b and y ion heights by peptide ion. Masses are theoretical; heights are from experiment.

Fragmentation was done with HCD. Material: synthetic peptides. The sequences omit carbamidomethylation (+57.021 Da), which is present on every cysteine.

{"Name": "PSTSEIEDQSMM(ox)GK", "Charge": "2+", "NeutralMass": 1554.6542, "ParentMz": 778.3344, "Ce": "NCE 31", "mz_array": [147.113, 185.092, 204.134, 286.140, 351.170, 373.172, 482.210, 502.214, 569.242, 615.298, 697.301, 744.341, 812.328, 859.368, 941.370, 1054.454, 1074.459, 1183.497, 1205.499, 1270.529, 1371.577, 1458.609], "intensity_array": [8.0, 54.0, 33.0, 26.0, 41.0, 13.0, 20.0, 57.0, 37.0, 28.0, 29.0, 11.0, 49.0, 27.0, 100.0, 61.0, 8.0, 26.0, 2.0, 34.0, 28.0, 24.0], "ion": ["y_1", "b_2", "y_2", "b_3", "y_3", "b_4", "y_4", "b_5", "y_5", "b_6", "y_6", "b_7", "y_7", "b_8", "y_8", "y_9", "b_10", "y_10", "b_11", "y_11", "y_12", "y_13"]}

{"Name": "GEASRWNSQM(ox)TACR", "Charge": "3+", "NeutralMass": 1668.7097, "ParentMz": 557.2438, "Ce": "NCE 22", "mz_array": [175.119, 187.071, 258.108, 327.639, 335.150, 345.140, 391.668, 401.186, 406.187, 435.184, 444.702, 492.205, 501.242, 507.234, 508.731, 582.249, 585.245, 632.772, 654.270, 663.296, 687.321, 706.812, 742.330, 748.306, 782.328, 801.364, 869.360, 888.396, 1016.454], "intensity_array": [2.2, 34.1, 6.6, 8.8, 3.3, 1.1, 8.8, 4.4, 11.0, 12.1, 7.7, 3.3, 4.4, 27.5, 13.2, 14.3, 3.3, 4.4, 36.3, 6.6, 4.4, 29.7, 100.0, 1.1, 5.5, 11.0, 4.4, 6.6, 4.4], "ion": ["y_1", "b_2", "b_3", "y_5(2+)", "y_2", "b_4", "y_6(2+)", "b_7(2+)", "y_3", "y_7(2+)", "b_8(2+)", "y_8(2+)", "b_5", "y_4", "b_9(2+)", "b_10(2+)", "y_9(2+)", "b_11(2+)", "y_5", "y_10(2+)", "b_6", "y_11(2+)", "y_12(2+)", "b_13(2+)", "y_6", "b_7", "y_7", "b_8", "b_9"]}

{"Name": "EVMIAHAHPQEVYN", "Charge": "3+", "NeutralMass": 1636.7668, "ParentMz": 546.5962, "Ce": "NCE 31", "mz_array": [133.061, 229.118, 296.124, 360.159, 473.243, 544.280, 557.777, 622.298, 639.815, 671.832, 681.339, 752.376, 753.364, 889.435, 1114.546], "intensity_array": [100.0, 18.0, 18.0, 12.0, 4.0, 7.0, 19.0, 69.0, 2.0, 39.0, 4.0, 5.0, 4.0, 19.0, 2.0], "ion": ["y_1", "b_2", "y_2", "b_3", "b_4", "b_5", "b_10(2+)", "b_11(2+)", "y_11(2+)", "b_12(2+)", "b_6", "b_7", "b_13(2+)", "b_8", "b_10"]}

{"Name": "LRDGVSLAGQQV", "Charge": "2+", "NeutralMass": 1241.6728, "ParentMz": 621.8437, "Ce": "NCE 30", "mz_array": [118.086, 246.145, 270.192, 371.216, 374.203, 406.735, 431.225, 435.246, 442.241, 499.275, 502.262, 541.309, 563.304, 615.346, 628.341, 702.378, 741.425, 812.462, 869.484, 997.543, 1125.601], "intensity_array": [4.0, 42.0, 6.0, 8.0, 3.0, 13.0, 5.0, 8.0, 2.0, 14.0, 7.0, 27.0, 22.0, 2.0, 17.0, 3.0, 61.0, 100.0, 41.0, 77.0, 7.0], "ion": ["y_1", "y_2", "b_2", "b_7(2+)", "y_3", "b_8(2+)", "y_4", "b_9(2+)", "b_4", "b_10(2+)", "y_5", "b_5", "b_11(2+)", "y_6", "b_6", "y_7", "b_7", "b_8", "b_9", "b_10", "b_11"]}

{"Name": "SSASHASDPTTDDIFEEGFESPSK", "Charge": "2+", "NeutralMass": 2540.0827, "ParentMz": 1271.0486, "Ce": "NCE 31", "mz_array": [147.113, 234.145, 331.198, 333.140, 418.230, 470.199, 541.237, 547.272, 628.269, 636.752, 694.341, 743.295, 751.362, 766.829, 831.350, 840.348, 880.405, 895.871, 899.905, 924.382, 941.396, 1009.447, 1042.444, 1104.982, 1148.498, 1156.516, 1157.471, 1227.533, 1269.600, 1272.497, 1384.627, 1385.582, 1499.654, 1532.650, 1600.701, 1661.693, 1701.749, 1790.735, 1798.802, 1847.757, 1913.829, 1994.825], "intensity_array": [6.0, 8.0, 49.0, 2.0, 38.0, 30.0, 49.0, 12.0, 20.0, 2.0, 6.0, 100.0, 28.0, 2.0, 1.0, 2.0, 20.0, 2.0, 1.0, 3.0, 5.0, 15.0, 2.0, 14.0, 7.0, 18.0, 14.0, 2.0, 10.0, 11.0, 10.0, 13.0, 5.0, 4.0, 5.0, 4.0, 2.0, 5.0, 44.0, 2.0, 5.0, 2.0], "ion": ["y_1", "y_2", "y_3", "b_4", "y_4", "b_5", "b_6", "y_5", "b_7", "b_13(2+)", "y_6", "b_8", "y_7", "b_15(2+)", "b_16(2+)", "b_9", "y_8", "b_17(2+)", "y_16(2+)", "b_18(2+)", "b_10", "y_9", "b_11", "y_20(2+)", "y_21(2+)", "y_10", "b_12", "y_23(2+)", "y_11", "b_13", "y_12", "b_14", "y_13", "b_15", "y_14", "b_16", "y_15", "b_17", "y_16", "b_18", "y_17", "b_19"]}

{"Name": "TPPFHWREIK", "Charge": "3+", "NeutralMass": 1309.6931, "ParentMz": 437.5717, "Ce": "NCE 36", "mz_array": [147.113, 199.108, 260.197, 389.239, 434.743, 508.277, 545.341, 556.804, 605.330, 731.420, 868.479, 1015.547, 1112.600], "intensity_array": [48.0, 20.0, 23.0, 3.0, 68.0, 31.0, 20.0, 55.0, 15.0, 100.0, 80.0, 41.0, 9.0], "ion": ["y_1", "b_2", "y_2", "y_3", "y_6(2+)", "y_7(2+)", "y_4", "y_8(2+)", "y_9(2+)", "y_5", "y_6", "y_7", "y_8"]}

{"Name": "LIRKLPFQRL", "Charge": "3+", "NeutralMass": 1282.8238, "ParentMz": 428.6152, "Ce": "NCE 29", "mz_array": [132.102, 227.175, 256.189, 288.203, 312.731, 330.695, 361.258, 383.277, 387.237, 416.262, 434.792, 511.371, 529.335, 563.330, 585.877, 624.456, 660.383, 773.467], "intensity_array": [23.0, 2.0, 2.0, 3.0, 48.0, 70.0, 8.0, 4.0, 3.0, 33.0, 4.0, 44.0, 13.0, 57.0, 30.0, 36.0, 100.0, 3.0], "ion": ["y_1", "b_2", "b_4(2+)", "y_2", "b_5(2+)", "y_5(2+)", "b_6(2+)", "b_3", "y_6(2+)", "y_3", "b_7(2+)", "b_4", "y_8(2+)", "y_4", "y_9(2+)", "b_5", "y_5", "y_6"]}

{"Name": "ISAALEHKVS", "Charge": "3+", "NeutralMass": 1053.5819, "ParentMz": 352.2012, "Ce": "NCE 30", "mz_array": [106.050, 201.123, 205.118, 235.640, 272.160, 300.161, 333.213, 343.198, 356.703, 392.222, 427.740, 470.272, 471.256, 599.315, 712.399, 783.436, 854.473], "intensity_array": [26.8, 22.5, 21.1, 8.5, 2.8, 11.3, 73.2, 12.7, 67.6, 93.0, 43.7, 100.0, 49.3, 54.9, 38.0, 49.3, 4.2], "ion": ["y_1", "b_2", "y_2", "y_4(2+)", "b_3", "y_5(2+)", "y_3", "b_4", "y_6(2+)", "y_7(2+)", "y_8(2+)", "y_4", "y_9(2+)", "y_5", "y_6", "y_7", "y_8"]}

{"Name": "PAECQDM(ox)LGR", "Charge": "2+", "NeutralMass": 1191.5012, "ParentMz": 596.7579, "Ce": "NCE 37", "mz_array": [169.097, 175.119, 232.140, 298.140, 345.224, 448.192, 458.170, 492.260, 586.229, 607.287, 701.256, 735.345, 848.291, 895.376, 1024.419, 1095.456], "intensity_array": [100.0, 15.0, 28.0, 39.0, 16.0, 5.0, 9.0, 21.0, 3.0, 21.0, 9.0, 19.0, 1.0, 35.0, 34.0, 36.0], "ion": ["b_2", "y_1", "y_2", "b_3", "y_3", "y_7(2+)", "b_4", "y_4", "b_5", "y_5", "b_6", "y_6", "b_7", "y_7", "y_8", "y_9"]}

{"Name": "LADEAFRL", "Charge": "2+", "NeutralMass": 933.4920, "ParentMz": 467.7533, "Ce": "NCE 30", "mz_array": [185.128, 288.203, 300.155, 429.198, 435.271, 506.309, 635.351, 750.378, 803.405, 821.415], "intensity_array": [30.0, 3.0, 10.0, 2.0, 11.0, 22.0, 23.0, 100.0, 2.0, 52.0], "ion": ["b_2", "y_2", "b_3", "b_4", "y_3", "y_4", "y_5", "y_6", "b_7", "y_7"]}

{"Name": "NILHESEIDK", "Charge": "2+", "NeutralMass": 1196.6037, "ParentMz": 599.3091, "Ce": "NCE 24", "mz_array": [147.113, 228.134, 262.140, 341.218, 375.224, 429.204, 478.277, 485.746, 504.266, 526.256, 542.288, 591.298, 607.320, 694.352, 720.341, 823.394, 857.400, 936.479, 970.484, 1051.505], "intensity_array": [15.0, 68.0, 18.0, 25.0, 8.0, 22.0, 14.0, 100.0, 2.0, 1.0, 15.0, 44.0, 10.0, 2.0, 28.0, 11.0, 80.0, 11.0, 78.0, 17.0], "ion": ["y_1", "b_2", "y_2", "b_3", "y_3", "y_7(2+)", "b_4", "y_8(2+)", "y_4", "b_9(2+)", "y_9(2+)", "y_5", "b_5", "b_6", "y_6", "b_7", "y_7", "b_8", "y_8", "b_9"]}

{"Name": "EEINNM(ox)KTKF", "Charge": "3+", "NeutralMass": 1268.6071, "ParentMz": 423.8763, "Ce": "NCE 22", "mz_array": [166.086, 259.092, 294.181, 335.683, 392.705, 395.229, 449.726, 506.268, 552.771, 570.790], "intensity_array": [3.0, 2.0, 1.0, 2.0, 16.0, 2.0, 100.0, 57.0, 1.0, 3.0], "ion": ["y_1", "b_2", "y_2", "y_5(2+)", "y_6(2+)", "y_3", "y_7(2+)", "y_8(2+)", "b_9(2+)", "y_9(2+)"]}

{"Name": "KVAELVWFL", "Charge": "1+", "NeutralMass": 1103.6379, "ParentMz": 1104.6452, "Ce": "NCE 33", "mz_array": [228.171, 279.170, 299.208, 428.250, 465.250, 541.334, 640.403, 826.482, 973.551], "intensity_array": [7.0, 4.0, 7.0, 18.0, 4.0, 54.0, 100.0, 53.0, 32.0], "ion": ["b_2", "y_2", "b_3", "b_4", "y_3", "b_5", "b_6", "b_7", "b_8"]}